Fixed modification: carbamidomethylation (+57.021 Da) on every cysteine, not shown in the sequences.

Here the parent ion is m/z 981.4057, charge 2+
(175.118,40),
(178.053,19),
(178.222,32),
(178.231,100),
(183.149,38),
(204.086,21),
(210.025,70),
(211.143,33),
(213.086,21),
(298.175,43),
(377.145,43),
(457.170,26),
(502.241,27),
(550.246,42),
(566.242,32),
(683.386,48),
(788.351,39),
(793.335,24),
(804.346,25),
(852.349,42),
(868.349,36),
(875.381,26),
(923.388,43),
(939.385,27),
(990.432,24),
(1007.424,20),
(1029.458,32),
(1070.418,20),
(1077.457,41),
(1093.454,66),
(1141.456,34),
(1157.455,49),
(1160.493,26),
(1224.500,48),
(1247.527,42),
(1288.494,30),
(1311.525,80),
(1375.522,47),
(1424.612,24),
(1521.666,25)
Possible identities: {"FNDPLSMSM[+15.9949]AGMNPMM[+15.9949]R": "possible", "FNDPLSMSM[+15.9949]AGMNPM[+15.9949]MR": "possible", "FNDPLSMSMAGM[+15.9949]NPMM[+15.9949]R": "unlikely", "FNDPLSMSMAGM[+15.9949]NPM[+15.9949]MR": "unlikely"}
The site of the modification is ambiguous.
Peaks accounted for (top candidate): 175.118 (y1) | 298.175 (int(PLS)) | 377.145 (b3) | 457.170 (b4-17) | 550.246 (y4) | 788.351 (y7-64) | 793.335 (y14(2+)) | 852.349 (y7) | 923.388 (y8) | 1070.418 (y9) | 1093.454 (y10-64) | 1157.455 (y10) | 1224.500 (y11-64) | 1288.494 (y11) | 1311.525 (y12-64) | 1375.522 (y12) | 1424.612 (y13-64) | 1521.666 (y14-64)

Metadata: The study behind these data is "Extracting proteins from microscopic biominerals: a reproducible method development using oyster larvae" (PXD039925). Species sampled: Magallana hongkongensis. Conditions of this sample: material: larval shell; time: larva. Proteolysis was carried out with trypsin. Fragmentation by HCD; spectra measured on Orbitrap Fusion Lumos.